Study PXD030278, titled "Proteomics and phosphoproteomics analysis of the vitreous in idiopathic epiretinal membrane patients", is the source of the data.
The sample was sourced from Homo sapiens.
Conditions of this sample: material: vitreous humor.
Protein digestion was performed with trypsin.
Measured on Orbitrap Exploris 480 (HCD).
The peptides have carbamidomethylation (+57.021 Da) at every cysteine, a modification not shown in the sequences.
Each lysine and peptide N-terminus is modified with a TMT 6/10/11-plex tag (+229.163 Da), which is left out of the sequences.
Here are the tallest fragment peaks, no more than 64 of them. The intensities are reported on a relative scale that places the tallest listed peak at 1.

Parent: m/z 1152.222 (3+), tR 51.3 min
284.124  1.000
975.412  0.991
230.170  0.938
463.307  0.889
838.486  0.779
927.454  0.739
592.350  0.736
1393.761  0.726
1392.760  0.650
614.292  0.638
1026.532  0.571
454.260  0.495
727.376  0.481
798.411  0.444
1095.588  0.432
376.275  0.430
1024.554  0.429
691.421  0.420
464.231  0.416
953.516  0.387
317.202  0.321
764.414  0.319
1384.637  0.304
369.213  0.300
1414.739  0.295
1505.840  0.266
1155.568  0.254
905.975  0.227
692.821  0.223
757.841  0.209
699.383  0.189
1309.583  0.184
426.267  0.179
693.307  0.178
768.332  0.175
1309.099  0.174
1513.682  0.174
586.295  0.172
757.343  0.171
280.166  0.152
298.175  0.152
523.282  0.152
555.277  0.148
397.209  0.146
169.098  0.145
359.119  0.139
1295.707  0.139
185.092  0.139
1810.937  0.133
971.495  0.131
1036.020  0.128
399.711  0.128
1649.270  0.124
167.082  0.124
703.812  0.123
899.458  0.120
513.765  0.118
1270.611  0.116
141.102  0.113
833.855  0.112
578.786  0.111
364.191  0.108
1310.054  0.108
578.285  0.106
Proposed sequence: SHCIAEVENDEMPADLPSLAADFVESK, carrying a sodium ion in place of a proton (+21.982 Da) at an undetermined site (90%)
Taxon: Homo sapiens
Fragment annotation:
- b15^2, 975.412
- whole tag, 230.170
- y2, 463.307
- y5, 838.486
- b6, 927.454
- y3, 592.350
- y11 13C, 1393.761
- y11, 1392.760
- b3, 614.292
- b7, 1026.532
- b2, 454.260
- b4, 727.376
- b5, 798.411
- y8, 1095.588
- y1, 376.275
- y7, 1024.554
- y4, 691.421
- b6^2, 464.231
- y6, 953.516
- b1, 317.202
- b10, 1384.637
- int. PSLA, 369.213
- y12, 1505.840
- b8, 1155.568
- y15^2, 905.975
- b10^2, 692.821
- b11^2 13C, 757.841
- a4, 699.383
- a2, 426.267
- b22^2, 1309.099
- b11, 1513.682
- a3, 586.295
- b11^2, 757.343
- int. LPS-H2O, 280.166
- int. LPS, 298.175
- int. PSLAAD, 555.277
- int. PA, 169.098
- int. END, 359.119
- y10, 1295.707
- int. PS, 185.092
- y15, 1810.937
- y16^2, 971.495
- y17^2, 1036.020
- b5^2, 399.711
- int. PS-H2O, 167.082
- a6, 899.458
- b7^2, 513.765
- int. PA-CO, 141.102
- b8^2 13C, 578.786
- b4^2, 364.191
- b8^2, 578.285